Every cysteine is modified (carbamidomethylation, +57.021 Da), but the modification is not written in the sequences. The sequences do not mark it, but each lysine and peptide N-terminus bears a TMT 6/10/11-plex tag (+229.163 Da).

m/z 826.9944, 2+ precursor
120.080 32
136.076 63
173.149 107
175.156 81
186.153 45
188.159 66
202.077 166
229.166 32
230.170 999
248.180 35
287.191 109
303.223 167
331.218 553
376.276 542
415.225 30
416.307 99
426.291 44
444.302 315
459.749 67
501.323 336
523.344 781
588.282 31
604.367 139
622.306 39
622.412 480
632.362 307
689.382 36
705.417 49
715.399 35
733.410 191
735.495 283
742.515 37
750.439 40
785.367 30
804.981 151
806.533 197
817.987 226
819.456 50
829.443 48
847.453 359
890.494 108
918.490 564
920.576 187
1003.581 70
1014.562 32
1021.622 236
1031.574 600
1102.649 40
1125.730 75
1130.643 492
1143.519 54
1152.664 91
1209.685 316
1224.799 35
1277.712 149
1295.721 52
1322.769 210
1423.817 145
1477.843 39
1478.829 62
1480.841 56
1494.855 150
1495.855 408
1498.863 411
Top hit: TLGMTNALVFK [99%]
Formula: C70[13C]8H131N15[15N]2O19S; Bonds covered: 10 of 10; Neutral mass: 1651.974 Da
Fragment annotation: 230.170 is cleaved tag, 523.344 is y2, 1031.574 is b8, 918.490 is b7, 331.218 is b1, 376.276 is y1, 1130.643 is b9, 622.412 is y3, 847.453 is b6, 501.323 is b3, 1209.685 is y9, 444.302 is b2, 632.362 is b4, 735.495 is y4, 1021.622 is y7, 817.987 is prec-H2O++, 1322.769 is y10, 806.533 is y5, 733.410 is b5, 920.576 is y6, 303.223 is a1, 1277.712 is b10, 604.367 is a4, 890.494 is a7, 416.307 is a2, 1152.664 is y8, 1003.581 is a8, 819.456 is a6, 705.417 is a5, 829.443 is b6-H2O, 426.291 is b2-H2O, 1102.649 is a9, 715.399 is b5-H2O, 120.080 is F immonium

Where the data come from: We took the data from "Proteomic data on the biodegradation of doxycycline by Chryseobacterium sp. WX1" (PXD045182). Sampled organism(s): Chryseobacterium sp. P567. Conditions of this sample: strain: WX1; material: cells; time: 24 h; medium: doxycycline degradation medium. The enzyme used for digestion was trypsin. Setup: Orbitrap Exploris 480, HCD.